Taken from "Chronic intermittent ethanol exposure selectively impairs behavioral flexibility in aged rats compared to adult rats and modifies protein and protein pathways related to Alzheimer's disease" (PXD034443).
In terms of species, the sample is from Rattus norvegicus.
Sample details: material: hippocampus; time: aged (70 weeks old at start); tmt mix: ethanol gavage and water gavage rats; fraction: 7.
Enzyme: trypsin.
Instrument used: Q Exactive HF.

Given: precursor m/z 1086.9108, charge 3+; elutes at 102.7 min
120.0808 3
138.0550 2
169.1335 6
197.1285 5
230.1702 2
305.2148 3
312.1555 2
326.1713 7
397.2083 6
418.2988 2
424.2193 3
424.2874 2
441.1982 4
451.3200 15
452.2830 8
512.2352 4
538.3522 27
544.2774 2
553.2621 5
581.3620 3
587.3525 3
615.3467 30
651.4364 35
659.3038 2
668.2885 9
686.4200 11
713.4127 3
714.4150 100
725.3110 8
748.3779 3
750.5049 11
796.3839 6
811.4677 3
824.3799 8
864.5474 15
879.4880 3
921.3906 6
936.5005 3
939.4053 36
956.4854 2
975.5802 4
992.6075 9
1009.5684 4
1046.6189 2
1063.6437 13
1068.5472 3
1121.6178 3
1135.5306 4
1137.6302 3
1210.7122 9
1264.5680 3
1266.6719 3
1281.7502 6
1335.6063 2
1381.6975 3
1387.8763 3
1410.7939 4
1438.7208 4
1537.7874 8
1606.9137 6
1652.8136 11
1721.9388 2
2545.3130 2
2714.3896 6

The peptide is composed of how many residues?
Residue count: 24.

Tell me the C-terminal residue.
K, lysine.

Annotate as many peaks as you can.
y1 +K[TMTpro] at 451.3200, y2 +S at 538.3522, y3 +L at 651.4364, y4 +V at 750.5049, y5 +N at 864.5474, y6 +Q at 992.6075, y7 +A at 1063.6437, y8 +F at 1210.7122, y9 +A at 1281.7502, y10 +E at 1410.7939, y12 +PV at 1606.9137, y13 +D at 1721.9388, y21 at 2545.3130, b1 +[TMTpro]-F at 452.2830, b2 +Y at 615.3467, b3 +V at 714.4150, b4 +P at 811.4677, b6 +PT at 1009.5684, b7 +Q at 1137.6302, b8 +E at 1266.6719, b9 +D at 1381.6975, b10 +G at 1438.7208, b11 +V at 1537.7874, b12 +D at 1652.8136, y6-17 at 975.5802, y7-17 at 1046.6189, a1 at 424.2874, a2 at 587.3525, a3 at 686.4200, int VP-28 at 169.1335, int VP at 197.1285, int VDP at 312.1555, int PVE at 326.1713, int PVEA at 397.2083, int PPTQ at 424.2193, int DPVE at 441.1982, int PVEAF at 544.2774, int PPTQE at 553.2621, int PPTQED at 668.2885, imm(F) at 120.0808, cleaved tag at 305.2148

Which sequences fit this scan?
[TMTpro]-FYVPPTQEDGVDPVEAFAQNVLSK[TMTpro] - 99%

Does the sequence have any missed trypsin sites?
Missed sites: 0.

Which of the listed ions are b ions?
b1, b2, b3, b4, b6, b7, b8, b9, b10, b11 and b12.

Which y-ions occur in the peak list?
y1, y2, y3, y4, y5, y6, y7, y8, y9, y10, y12, y13 and y21.